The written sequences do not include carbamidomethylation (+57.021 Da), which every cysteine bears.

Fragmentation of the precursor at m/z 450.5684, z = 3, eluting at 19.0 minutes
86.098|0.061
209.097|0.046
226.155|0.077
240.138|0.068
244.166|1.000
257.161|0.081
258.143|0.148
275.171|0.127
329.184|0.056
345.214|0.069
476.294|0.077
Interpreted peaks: {"immonium L/I": 86.098, "y2-18": 226.155, "b3-18": 240.138, "y2": 244.166, "b3": 258.143, "SAGI internal": 329.184, "y3": 345.214}
Best candidate: GSLCMSAGIKTPK (0.90)
Formula: C56H100N16O18S2; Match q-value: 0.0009; Measured neutral mass: 1348.683 Da; Order not fixed by the main ion series: G1-L3, C4-K10, P12-K13

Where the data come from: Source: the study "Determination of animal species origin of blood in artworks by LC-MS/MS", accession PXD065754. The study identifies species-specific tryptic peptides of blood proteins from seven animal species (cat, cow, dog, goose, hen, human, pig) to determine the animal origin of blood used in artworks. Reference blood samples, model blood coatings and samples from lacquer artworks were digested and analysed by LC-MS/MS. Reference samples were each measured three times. Sample conditions: extract: tryptic peptide digest. The digest was prepared with trypsin. For these measurements the instrument was timsTOF HT.